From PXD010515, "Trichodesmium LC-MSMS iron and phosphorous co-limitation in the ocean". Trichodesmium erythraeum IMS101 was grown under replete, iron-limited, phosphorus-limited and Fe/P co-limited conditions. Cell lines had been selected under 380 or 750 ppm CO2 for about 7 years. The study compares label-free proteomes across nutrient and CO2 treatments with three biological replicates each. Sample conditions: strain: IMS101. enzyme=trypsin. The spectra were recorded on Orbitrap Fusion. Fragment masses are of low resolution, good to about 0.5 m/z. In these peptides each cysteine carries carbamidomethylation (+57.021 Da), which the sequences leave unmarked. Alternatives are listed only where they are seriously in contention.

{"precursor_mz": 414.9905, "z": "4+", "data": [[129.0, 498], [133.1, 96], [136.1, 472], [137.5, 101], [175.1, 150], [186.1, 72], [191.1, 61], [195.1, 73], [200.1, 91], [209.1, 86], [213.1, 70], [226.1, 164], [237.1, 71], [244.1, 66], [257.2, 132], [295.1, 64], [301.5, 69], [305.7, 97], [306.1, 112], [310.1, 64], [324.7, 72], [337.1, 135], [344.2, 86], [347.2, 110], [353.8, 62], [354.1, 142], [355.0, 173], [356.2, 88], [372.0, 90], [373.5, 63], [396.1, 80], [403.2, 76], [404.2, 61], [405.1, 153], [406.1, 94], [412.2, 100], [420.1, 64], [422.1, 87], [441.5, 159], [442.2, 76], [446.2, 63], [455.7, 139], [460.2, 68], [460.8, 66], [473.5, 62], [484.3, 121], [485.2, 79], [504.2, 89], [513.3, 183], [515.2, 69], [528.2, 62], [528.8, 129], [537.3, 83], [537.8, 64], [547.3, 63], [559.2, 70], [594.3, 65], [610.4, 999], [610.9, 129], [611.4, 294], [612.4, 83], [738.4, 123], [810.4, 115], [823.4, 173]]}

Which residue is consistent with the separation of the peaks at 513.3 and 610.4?
Gap: 97.1 | Match: proline (P) | Residue mass: 97.1

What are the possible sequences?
{"ENQLVYTAKPPLKR": "very strong, 99%"}

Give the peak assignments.
136.1 = immonium Y, 175.1 = y1, 226.1 = b2-H2O, 244.1 = b2, 257.2 = y4++, 305.7 = y5++, 344.2 = a3, 354.1 = b3-H2O, 372.0 = b3, 405.1 = y7++, 455.7 = y8++, 460.2 = b8++, 513.3 = y4, 537.3 = y9++, 610.4 = y5, 738.4 = y6

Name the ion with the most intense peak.
The ion y5 gives the peak at m/z 610.4; it corresponds to the last 5 residues (PPLKR), charge 1+.

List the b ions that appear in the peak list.
b2, b3 and b8.